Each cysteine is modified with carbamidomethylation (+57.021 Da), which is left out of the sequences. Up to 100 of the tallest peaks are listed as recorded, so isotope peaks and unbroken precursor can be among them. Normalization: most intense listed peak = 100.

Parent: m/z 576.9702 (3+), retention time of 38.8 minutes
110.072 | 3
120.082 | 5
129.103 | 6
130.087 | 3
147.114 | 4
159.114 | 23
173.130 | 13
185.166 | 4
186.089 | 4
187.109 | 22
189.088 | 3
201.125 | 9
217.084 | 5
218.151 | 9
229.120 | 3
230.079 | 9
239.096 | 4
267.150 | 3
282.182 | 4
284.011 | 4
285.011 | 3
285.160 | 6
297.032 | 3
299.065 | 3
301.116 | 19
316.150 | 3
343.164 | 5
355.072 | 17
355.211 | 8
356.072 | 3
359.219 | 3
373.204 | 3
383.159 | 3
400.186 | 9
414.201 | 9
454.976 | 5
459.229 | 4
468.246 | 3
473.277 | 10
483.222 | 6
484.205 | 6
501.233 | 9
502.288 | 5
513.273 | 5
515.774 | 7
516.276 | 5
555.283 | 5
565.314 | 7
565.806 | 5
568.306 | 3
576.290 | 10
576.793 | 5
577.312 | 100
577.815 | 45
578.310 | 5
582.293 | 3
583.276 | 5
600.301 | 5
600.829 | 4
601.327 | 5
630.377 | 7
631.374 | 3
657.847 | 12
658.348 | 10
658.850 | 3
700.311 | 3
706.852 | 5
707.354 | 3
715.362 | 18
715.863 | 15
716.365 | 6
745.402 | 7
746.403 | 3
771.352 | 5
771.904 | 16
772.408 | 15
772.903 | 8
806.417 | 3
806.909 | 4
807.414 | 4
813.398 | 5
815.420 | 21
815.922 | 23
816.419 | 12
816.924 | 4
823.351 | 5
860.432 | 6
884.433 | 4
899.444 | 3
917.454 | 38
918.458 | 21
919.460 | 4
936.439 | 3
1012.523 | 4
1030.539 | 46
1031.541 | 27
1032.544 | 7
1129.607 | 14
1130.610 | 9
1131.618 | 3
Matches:
#1 VSLDNAVLGDDKFHAK (prob. 99%)
PTMs: none
Molecular formula: C76H121N21O25
Calculated monoisotopic mass: 1727.8842 Da
Cleavages seen: 14 of 15
Precursor neutral mass: 1727.889 Da
Order not fixed by the main ion series: K12-F13
Ion assignments: 147.114 -> y1 +K; 218.151 -> y2 +A; 355.211 -> y3 +H; 630.377 -> y5 +KF; 745.402 -> y6 +D; 373.204 -> y6++; 860.432 -> y7 +D; 917.454 -> y8 +G; 459.229 -> y8++; 1030.539 -> y9 +L; 515.774 -> y9++; 1129.607 -> y10 +V; 600.829 -> y11++ +A; 657.847 -> y12++ +N; 715.362 -> y13++ +D; 771.904 -> y14++ +L; 815.420 -> y15++ +S; 187.109 -> b2 +VS; 600.301 -> b6; 129.103 -> y1-H2O; 130.087 -> y1-NH3; 201.125 -> y2-NH3; 899.444 -> y8-H2O; 1012.523 -> y9-H2O; 706.852 -> y13-NH3++; 806.417 -> y15-H2O++; 806.909 -> y15-NH3++; 282.182 -> b3-H2O; 582.293 -> b6-H2O; 583.276 -> b6-NH3; 159.114 -> a2; 186.089 -> int. NA; 229.120 -> int. LD; 230.079 -> int. DN; 285.160 -> int. NAV; 301.116 -> int. DNA; 316.150 -> int. SLD; 343.164 -> int. LDN; 400.186 -> int. DNAV; 414.201 -> int. LDNA; 110.072 -> imm. H; 120.082 -> imm. F; 516.276 -> y9++ isotope; 601.327 -> y11++ isotope; 658.348 -> y12++ isotope; 658.850 -> y12++ 2nd isotope; 707.354 -> y13-NH3++ isotope; 715.863 -> y13++ isotope; 716.365 -> y13++ 2nd isotope; 746.403 -> y6 isotope; 772.408 -> y14++ isotope; 772.903 -> y14++ 2nd isotope; 807.414 -> y15-NH3++ isotope; 815.922 -> y15++ isotope; 816.419 -> y15++ 2nd isotope; 816.924 -> y15++ 3rd isotope; 918.458 -> y8 isotope; 919.460 -> y8 2nd isotope; 1031.541 -> y9 isotope; 1032.544 -> y9 2nd isotope; 1130.610 -> y10 isotope; 1131.618 -> y10 2nd isotope

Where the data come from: Taxon: Homo sapiens. Fragmentation: HCD.